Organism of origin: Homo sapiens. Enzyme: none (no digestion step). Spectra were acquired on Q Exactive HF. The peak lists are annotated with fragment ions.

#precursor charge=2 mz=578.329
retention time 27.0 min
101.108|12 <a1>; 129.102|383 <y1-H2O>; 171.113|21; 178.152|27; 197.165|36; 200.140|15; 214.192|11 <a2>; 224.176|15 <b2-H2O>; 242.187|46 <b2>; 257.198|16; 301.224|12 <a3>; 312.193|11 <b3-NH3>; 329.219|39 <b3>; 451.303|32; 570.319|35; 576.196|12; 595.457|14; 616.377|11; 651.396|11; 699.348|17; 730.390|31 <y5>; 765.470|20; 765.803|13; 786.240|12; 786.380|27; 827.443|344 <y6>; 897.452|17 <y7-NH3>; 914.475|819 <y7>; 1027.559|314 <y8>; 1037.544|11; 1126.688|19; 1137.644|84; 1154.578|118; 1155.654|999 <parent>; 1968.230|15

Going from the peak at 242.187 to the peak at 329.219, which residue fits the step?
Observed difference: 87.032. Matching residue: serine (S). Residue mass: 87.032.

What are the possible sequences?
- KISPYYRTK (confidence 99%)

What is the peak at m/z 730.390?
That peak, m/z 730.390, is y5: the last 5 residues (YYRTK), charge 1+.

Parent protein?
SAGA-associated factor 29 (SGF29, Q96ES7), residues 50 to 58.